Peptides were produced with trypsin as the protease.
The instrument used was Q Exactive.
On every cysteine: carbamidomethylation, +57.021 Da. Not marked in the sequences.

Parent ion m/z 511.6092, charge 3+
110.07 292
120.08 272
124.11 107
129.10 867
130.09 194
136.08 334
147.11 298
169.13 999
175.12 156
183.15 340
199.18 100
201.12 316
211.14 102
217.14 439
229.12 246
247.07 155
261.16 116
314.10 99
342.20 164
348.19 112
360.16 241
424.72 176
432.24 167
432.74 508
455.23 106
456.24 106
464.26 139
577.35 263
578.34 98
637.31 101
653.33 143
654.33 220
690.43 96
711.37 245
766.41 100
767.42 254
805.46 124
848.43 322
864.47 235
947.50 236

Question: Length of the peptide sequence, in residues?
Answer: Number of residues: 13.

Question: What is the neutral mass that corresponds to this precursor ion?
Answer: Computed: 1531.806 Da. Method: (m/z − 1.00728) × 3.

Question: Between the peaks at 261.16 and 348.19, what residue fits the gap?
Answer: The difference is 87.03, which corresponds to serine (S), residue mass 87.03.

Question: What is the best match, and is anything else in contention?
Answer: LMDLIVHSLYSNK (0.99)

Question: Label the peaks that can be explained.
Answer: 110.07 = imm(H), 129.10 = y1-H2O, 130.09 = y1-NH3, 136.08 = imm(Y), 147.11 = y1, 217.14 = a2, 261.16 = y2, 342.20 = DLI internal, 348.19 = y3, 360.16 = b3, 424.72 = y7(2+), 455.23 = b4-H2O, 578.34 = y10-H2O(2+), 711.37 = y6, 848.43 = y7, 947.50 = y8

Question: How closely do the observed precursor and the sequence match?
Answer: Taking 511.6096 as the calculated m/z, the error equals -0.7 ppm.

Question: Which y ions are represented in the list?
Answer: y1, y2, y3, y6, y7 and y8.

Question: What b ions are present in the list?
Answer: b3.